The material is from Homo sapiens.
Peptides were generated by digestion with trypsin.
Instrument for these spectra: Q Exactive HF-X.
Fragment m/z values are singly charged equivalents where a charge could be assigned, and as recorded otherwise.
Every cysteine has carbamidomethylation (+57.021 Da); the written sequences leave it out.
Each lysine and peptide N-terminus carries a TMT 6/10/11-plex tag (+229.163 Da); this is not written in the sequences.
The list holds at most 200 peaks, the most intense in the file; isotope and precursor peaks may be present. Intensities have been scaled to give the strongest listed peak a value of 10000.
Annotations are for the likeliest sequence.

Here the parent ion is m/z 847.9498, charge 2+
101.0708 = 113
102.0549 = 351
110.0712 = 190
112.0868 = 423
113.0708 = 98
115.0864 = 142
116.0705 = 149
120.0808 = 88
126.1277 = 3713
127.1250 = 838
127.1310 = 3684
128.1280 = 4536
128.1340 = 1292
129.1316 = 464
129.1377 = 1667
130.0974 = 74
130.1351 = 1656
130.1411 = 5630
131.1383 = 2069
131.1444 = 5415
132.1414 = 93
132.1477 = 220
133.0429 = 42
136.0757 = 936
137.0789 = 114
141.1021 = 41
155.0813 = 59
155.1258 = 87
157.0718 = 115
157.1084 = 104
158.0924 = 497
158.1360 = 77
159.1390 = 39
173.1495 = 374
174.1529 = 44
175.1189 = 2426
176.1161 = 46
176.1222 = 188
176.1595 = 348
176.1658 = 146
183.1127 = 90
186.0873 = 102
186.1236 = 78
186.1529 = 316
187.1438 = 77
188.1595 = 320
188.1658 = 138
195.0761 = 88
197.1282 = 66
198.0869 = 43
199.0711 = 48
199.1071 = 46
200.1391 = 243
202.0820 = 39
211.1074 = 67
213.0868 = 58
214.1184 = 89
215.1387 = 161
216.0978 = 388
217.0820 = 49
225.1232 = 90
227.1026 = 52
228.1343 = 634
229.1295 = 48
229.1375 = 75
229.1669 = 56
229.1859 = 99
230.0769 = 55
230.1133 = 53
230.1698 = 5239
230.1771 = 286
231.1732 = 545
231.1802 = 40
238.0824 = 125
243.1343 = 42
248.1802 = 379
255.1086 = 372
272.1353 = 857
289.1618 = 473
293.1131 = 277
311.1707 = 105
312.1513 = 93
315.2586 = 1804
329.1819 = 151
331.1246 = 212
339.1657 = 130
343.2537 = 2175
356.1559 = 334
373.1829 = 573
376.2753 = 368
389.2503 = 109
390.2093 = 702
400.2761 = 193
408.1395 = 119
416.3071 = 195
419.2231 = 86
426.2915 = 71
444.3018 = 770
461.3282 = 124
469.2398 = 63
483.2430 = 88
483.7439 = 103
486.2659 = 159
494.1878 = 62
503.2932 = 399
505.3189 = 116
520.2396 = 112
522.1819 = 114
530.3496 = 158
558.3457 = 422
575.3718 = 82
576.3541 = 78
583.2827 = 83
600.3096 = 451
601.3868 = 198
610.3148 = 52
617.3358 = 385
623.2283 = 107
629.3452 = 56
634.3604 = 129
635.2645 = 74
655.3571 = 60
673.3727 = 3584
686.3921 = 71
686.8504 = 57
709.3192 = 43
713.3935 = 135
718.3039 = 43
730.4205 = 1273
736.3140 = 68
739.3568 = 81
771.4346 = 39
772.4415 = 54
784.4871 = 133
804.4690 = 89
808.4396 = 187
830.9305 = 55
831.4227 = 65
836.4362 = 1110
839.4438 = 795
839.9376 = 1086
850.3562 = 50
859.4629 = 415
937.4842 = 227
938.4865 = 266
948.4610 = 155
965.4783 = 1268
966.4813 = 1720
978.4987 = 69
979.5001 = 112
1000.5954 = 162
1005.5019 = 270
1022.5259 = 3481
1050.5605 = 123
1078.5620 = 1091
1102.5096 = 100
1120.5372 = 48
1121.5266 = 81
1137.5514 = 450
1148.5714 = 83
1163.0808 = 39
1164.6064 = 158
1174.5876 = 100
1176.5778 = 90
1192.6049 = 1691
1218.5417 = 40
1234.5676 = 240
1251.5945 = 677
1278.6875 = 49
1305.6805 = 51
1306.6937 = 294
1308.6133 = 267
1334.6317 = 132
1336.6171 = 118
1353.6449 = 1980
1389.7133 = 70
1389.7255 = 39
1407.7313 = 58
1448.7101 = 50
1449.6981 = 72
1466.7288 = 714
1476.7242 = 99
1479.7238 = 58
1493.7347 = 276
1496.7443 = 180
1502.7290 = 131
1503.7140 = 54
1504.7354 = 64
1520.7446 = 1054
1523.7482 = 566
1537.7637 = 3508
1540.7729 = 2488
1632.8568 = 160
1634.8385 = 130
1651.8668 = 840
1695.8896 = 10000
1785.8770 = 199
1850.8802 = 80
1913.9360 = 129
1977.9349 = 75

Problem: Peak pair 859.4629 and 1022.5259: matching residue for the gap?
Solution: Spacing 163.0630 -> tyrosine (Y), residue mass 163.0633.

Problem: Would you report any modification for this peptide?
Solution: No modification to report.

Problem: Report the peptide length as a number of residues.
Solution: Peptide length = 12 residues.

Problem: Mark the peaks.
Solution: 175.12 = y1; 289.16 = y2; 390.21 = y3; 503.29 = y4; 617.34 = y5; 730.42 = y6; 859.46 = y7; 1022.53 = y8; 1137.55 = y9; 1251.59 = y10; 343.25 = b1; 444.30 = b2; 558.35 = b3; 673.37 = b4; 836.44 = b5; 965.48 = b6; 1078.56 = b7; 1192.60 = b8; 1305.68 = b9; 157.11 = y1-H2O; 158.09 = y1-NH3; 272.14 = y2-NH3; 373.18 = y3-NH3; 486.27 = y4-NH3; 600.31 = y5-NH3; 713.39 = y6-NH3; 1005.50 = y8-NH3; 1234.57 = y10-NH3; 1334.63 = y11-H2O; 426.29 = b2-H2O; 655.36 = b4-H2O; 1174.59 = b8-H2O; 1389.71 = b10-NH3; 315.26 = a1; 416.31 = a2; 530.35 = a3; 808.44 = a5; 937.48 = a6; 1050.56 = a7; 1164.61 = a8; 187.14 = int IT-CO; 197.13 = int IT-H2O; 198.09 = int TN-H2O; 200.14 = int LN-CO; 202.08 = int ND-CO; 215.14 = int IT; 216.10 = int TN; 225.12 = int EL-H2O; 228.13 = int LN; 230.08 = int ND; 243.13 = int EL; 293.11 = int YE; 311.17 = int NIT-H2O; 329.18 = int NIT; 331.12 = int TND; 408.14 = int DYE; 494.19 = int TNDY; 520.24 = int YELN; 522.18 = int NDYE; 102.05 = Imm-E; 112.09 = Imm-R-NH3; 136.08 = Imm-Y; 230.17 = tag ion; 126.13 = tag reporter; 127.13 = tag reporter; 127.13 = tag reporter; 128.13 = tag reporter; 128.13 = tag reporter; 129.13 = tag reporter; 129.14 = tag reporter; 130.14 = tag reporter; 130.14 = tag reporter; 131.14 = tag reporter; 131.14 = tag reporter; 132.14 = tag reporter isotope; 132.15 = tag reporter isotope; 137.08 = Imm-Y isotope; 176.12 = y1 isotope; 229.14 = int LN isotope; 231.17 = tag ion isotope; 938.49 = a6 isotope

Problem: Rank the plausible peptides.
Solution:
- LTNDYELNITNR (very strong)

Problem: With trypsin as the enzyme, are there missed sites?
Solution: Missed sites: 0.

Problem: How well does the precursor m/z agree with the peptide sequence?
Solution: The calculated value is m/z 847.9492, and the resulting error is +0.7 ppm.

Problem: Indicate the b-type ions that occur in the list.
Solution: b1, b2, b3, b4, b5, b6, b7, b8 and b9.

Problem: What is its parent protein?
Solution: Serpin B13 (SERPINB13, Q9UIV8), residues 96 to 107.